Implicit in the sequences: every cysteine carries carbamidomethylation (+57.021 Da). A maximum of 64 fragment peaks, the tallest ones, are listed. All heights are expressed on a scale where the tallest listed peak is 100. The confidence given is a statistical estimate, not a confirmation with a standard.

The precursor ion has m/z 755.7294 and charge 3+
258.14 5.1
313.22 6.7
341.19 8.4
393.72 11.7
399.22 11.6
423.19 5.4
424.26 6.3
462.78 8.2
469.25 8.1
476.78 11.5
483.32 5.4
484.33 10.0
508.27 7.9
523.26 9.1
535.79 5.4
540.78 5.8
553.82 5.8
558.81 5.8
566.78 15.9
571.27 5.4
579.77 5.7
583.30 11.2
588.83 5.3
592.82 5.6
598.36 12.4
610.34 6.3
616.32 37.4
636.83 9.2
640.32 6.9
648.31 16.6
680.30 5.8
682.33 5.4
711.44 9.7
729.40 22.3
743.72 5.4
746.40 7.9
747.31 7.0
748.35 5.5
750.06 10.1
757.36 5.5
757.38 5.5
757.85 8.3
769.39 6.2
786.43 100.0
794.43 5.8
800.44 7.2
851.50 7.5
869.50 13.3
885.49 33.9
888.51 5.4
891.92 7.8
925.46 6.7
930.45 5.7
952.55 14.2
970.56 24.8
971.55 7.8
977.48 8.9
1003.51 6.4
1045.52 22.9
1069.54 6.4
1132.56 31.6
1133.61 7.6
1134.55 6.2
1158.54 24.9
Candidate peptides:
1. KAIGIDLGTTYSCVGIFQHGK (99%)
Mods: only the fixed ones; Molecular formula: C101H161N27O30S; Error: +1.8 ppm; Backbone bonds with an ion: 14 of 20
Peaks accounted for: 313.22 is b3; 341.19 is y3; 399.22 is int. IGID; 469.25 is y4; 476.78 is b10-18^2; 483.32 is b5; 523.26 is y9^2; 566.78 is y10^2; 598.36 is b6; 616.32 is y5; 648.31 is y11^2; 682.33 is b13-17^2; 711.44 is b7; 729.40 is y6; 750.06 is precursor-17^3; 769.39 is y7-17; 786.43 is y7; 851.50 is b9-18; 869.50 is b9; 885.49 is y8; 891.92 is y16^2; 952.55 is b10-18; 970.56 is b10; 1045.52 is y9; 1132.56 is y10; 1133.61 is b11

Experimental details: Species of origin: Adineta vaga. Sample details: material: whole animal soluble protein extract. Enzymatic digestion was performed using trypsin. Measured on timsTOF Pro.